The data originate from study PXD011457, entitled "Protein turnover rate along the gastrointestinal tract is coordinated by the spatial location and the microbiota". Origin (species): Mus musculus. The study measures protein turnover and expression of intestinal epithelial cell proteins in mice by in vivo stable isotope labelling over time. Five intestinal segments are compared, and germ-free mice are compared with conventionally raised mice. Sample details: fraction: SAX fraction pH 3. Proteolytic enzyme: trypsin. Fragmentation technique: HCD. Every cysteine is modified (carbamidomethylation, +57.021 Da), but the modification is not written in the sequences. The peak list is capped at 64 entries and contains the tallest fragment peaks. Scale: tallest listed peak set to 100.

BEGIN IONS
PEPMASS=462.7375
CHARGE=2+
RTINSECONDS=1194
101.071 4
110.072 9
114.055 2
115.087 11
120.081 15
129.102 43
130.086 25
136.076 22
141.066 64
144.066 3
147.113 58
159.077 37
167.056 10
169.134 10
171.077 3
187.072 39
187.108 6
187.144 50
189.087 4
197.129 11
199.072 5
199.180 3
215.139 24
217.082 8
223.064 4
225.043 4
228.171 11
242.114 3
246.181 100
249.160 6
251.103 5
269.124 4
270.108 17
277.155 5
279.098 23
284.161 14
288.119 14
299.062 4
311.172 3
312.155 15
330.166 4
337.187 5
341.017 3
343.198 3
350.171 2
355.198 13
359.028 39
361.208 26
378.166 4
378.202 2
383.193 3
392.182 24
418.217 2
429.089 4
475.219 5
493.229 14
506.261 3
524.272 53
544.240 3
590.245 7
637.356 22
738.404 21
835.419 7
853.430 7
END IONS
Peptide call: ADTLYDVK (99%)
Molecular formula: C41H65N9O15
Calculated monoisotopic mass: 923.4600 Da
Intensity explained: 74%
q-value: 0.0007
Organism: Mus musculus
Order not shown by the fragments: none
Assigned peaks: y(2) (246.181) | y(1) (147.113) | y(4) (524.272) | TL-CO internal (187.144) | y(1)-H2O (129.102) | b(2) (187.072) | a(2) (159.077) | y(3) (361.208) | y(1)-NH3 (130.086) | TL internal (215.139) | LYD internal (392.182) | YD internal (279.098) | y(5) (637.356) | immonium Y (136.076) | y(6) (738.404) | b(3)-H2O (270.108) | DTL-H2O internal (312.155) | b(3) (288.119) | DTLY internal (493.229) | TL-H2O internal (197.129) | y(2)-H2O (228.171) | DT internal (217.082) | y(7) (853.430) | y(7)-H2O (835.419) | LY-CO internal (249.160) | LY internal (277.155) | DT-H2O internal (199.072) | YD-CO internal (251.103) | YDV internal (378.166) | DT-CO internal (189.087) | DTL internal (330.166) | y(3)-H2O (343.198) | b(4)-H2O (383.193) | y(4)-H2O (506.261) | TLY internal (378.202) | y(7)-H2O++ (418.217)